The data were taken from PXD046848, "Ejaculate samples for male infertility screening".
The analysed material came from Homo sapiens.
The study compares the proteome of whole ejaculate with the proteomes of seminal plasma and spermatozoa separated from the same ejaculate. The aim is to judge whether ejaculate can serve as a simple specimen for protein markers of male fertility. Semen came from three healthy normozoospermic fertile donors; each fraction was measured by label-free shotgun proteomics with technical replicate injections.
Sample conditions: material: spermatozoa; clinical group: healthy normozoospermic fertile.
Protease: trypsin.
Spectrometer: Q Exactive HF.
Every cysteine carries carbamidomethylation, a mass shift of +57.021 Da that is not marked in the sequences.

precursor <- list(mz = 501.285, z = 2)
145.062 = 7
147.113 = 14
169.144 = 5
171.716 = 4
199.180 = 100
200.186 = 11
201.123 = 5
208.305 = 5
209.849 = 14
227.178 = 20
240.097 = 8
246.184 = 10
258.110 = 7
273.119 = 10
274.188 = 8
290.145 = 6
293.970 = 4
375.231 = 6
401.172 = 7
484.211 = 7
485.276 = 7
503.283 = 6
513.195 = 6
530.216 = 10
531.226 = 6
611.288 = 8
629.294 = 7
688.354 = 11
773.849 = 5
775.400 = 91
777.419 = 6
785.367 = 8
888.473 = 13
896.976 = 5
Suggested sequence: LLSGQQEVK
Probability: 0.99
Elemental formula: C43H76N12O15; Theoretical neutral mass: 1000.5553 Da; Explained intensity: 73%; Bonds covered: 7 of 8; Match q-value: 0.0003; Neutral mass: 1000.555 Da; Order not fixed by the main ion series: G4-Q5
Ions assigned: 145.062: SG internal; 147.113: y(1); 199.180: a(2); 200.186: a(2) isotope; 201.123: LS internal; 227.178: b(2); 240.097: QE-H2O internal; 246.184: y(2); 258.110: QE internal; 273.119: SGQ internal; 375.231: y(3); 485.276: y(4)-H2O; 503.283: y(4); 688.354: y(6); 775.400: y(7); 888.473: y(8)